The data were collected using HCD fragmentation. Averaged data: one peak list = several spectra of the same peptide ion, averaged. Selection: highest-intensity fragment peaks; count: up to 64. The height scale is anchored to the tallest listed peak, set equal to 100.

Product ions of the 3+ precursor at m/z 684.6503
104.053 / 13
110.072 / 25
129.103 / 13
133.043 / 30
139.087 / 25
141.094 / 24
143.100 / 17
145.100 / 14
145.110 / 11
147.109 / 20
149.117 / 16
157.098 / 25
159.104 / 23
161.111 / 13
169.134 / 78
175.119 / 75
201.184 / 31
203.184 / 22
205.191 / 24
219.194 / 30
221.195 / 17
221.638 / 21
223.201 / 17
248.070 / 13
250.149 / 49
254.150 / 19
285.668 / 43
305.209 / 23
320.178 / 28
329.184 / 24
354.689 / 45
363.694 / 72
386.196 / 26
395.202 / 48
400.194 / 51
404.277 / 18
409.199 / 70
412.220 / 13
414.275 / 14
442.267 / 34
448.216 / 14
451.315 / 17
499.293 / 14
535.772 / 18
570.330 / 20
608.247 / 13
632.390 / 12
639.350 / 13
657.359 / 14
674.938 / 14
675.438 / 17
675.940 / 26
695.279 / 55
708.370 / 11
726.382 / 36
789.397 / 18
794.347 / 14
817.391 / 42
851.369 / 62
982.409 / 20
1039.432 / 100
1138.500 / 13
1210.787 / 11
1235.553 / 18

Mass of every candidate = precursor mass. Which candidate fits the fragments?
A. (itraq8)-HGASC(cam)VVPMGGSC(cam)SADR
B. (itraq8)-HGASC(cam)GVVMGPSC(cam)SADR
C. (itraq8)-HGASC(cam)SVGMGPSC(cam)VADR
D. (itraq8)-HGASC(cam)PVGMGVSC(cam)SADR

D - (itraq8)-HGASC(cam)PVGMGVSC(cam)SADR. Matched b and y ions by option: 15 for A, 15 for B, 12 for C and 21 for D.

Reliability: 99%
Peak assignments: 175.119 = y1, 448.216 = y4, 608.247 = y5, 695.279 = y6, 794.347 = y7, 851.369 = y8, 982.409 = y9, 1039.432 = y10, 1138.500 = y11, 1235.553 = y12, 442.267 = b1, 221.638 = b1^2, 499.293 = b2, 250.149 = b2^2, 570.330 = b3, 285.668 = b3^2, 657.359 = b4, 329.184 = b4^2, 817.391 = b5, 409.199 = b5^2, 535.772 = b8^2, 639.350 = b4-18, 320.178 = b4-18^2, 400.194 = b5-18^2, 414.275 = a1, 789.397 = a5, 129.103 = internal VG-28, 157.098 = internal VG, 248.070 = internal SC(cam), 254.150 = internal PVG, 104.053 = Imm-M, 110.072 = Imm-H, 133.043 = Imm-C(cam), 305.209 = cleaved tag